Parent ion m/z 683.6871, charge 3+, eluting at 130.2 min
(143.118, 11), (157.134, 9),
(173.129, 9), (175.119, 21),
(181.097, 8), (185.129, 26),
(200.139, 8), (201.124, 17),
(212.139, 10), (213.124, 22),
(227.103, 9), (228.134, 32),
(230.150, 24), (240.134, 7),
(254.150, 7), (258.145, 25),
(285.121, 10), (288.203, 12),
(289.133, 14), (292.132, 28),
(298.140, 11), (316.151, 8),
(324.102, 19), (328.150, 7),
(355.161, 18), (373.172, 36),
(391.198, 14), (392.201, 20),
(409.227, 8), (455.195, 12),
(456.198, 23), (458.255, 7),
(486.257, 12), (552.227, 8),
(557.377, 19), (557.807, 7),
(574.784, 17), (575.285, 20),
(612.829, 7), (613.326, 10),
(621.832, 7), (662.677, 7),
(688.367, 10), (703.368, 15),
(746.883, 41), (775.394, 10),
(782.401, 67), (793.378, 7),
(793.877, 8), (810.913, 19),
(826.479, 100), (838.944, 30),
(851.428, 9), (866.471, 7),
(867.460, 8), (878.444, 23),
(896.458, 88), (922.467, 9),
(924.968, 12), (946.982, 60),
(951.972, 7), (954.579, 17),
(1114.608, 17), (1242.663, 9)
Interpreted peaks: 175.12 y1 +R | 288.20 y2 +I | 557.38 y5 +VVA | 826.48 y8 +PGD | 954.58 y9 +K | 1114.61 y10 +C(cam) | 557.81 y10(2+) | 1242.66 y11 +Q | 621.83 y11(2+) | 703.37 y12(2+) +Y | 746.88 y13(2+) +S | 782.40 y14(2+) +A | 838.94 y15(2+) +I | 896.46 y16(2+) +D | 946.98 y17(2+) +T | 258.15 b2 +(cam)-VT | 373.17 b3 +D | 486.26 b4 +I | 612.83 y11-H2O(2+) | 613.33 y11-NH3(2+) | 240.13 b2-H2O | 355.16 b3-H2O | 230.15 a2 | 157.13 int IA-CO | 185.13 int IA | 289.13 int C(cam)K
Top hit: (cam)-VTDIASYQC(cam)KPGDVVAIR [0.80]
Observed mass: 2048.039 Da

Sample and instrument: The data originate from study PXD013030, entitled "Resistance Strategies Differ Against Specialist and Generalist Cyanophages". Sample details: organism: Synechococcus; treatment: cyanophage infection. Proteolytic enzyme: trypsin. For these measurements the instrument was Q Exactive and fragmentation was done by HCD.